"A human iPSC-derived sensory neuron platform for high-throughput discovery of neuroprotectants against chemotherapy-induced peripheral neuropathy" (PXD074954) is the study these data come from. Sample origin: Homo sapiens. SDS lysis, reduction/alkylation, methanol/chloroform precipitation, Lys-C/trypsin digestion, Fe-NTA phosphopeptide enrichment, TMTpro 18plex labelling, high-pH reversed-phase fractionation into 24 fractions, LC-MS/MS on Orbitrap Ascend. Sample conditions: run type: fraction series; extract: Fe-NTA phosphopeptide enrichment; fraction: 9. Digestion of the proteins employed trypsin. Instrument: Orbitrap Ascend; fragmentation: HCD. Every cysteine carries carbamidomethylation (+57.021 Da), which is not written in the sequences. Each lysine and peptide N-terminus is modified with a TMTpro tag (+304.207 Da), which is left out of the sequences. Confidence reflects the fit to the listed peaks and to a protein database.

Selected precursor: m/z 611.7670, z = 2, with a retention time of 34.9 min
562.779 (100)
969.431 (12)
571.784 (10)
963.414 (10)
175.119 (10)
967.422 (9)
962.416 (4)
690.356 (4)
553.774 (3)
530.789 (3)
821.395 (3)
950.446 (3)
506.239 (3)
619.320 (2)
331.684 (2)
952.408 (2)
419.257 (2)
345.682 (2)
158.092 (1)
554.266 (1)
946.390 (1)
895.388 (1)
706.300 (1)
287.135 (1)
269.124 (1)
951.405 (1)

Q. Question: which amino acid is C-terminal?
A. Arginine (R).

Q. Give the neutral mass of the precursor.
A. The calculation (m/z − 1.00728) × 2 returns 1221.519 Da.

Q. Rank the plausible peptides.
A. NMS[Phospho]AMER (0.99)

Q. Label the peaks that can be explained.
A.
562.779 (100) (precursor-H3PO4++)
969.431 (12) (n/a)
571.784 (10) (n/a)
963.414 (10) (n/a)
175.119 (10) (y(1)+)
967.422 (9) (n/a)
962.416 (4) (n/a)
690.356 (4) (b(4)-H3PO4+)
553.774 (3) (n/a)
530.789 (3) (n/a)
821.395 (3) (b(5)-H3PO4+)
950.446 (3) (b(6)-H3PO4+)
506.239 (3) (y(4)+)
619.320 (2) (b(3)-H3PO4+)
331.684 (2) (n/a)
952.408 (2) (n/a)
419.257 (2) (b(1)+)
345.682 (2) (n/a)
158.092 (1) (y(1)-NH3+)
554.266 (1) (n/a)
946.390 (1) (n/a)
895.388 (1) (n/a)
706.300 (1) (y(6)-H3PO4+)
287.135 (1) (y(2)-NH3+)
269.124 (1) (n/a)
951.405 (1) (n/a)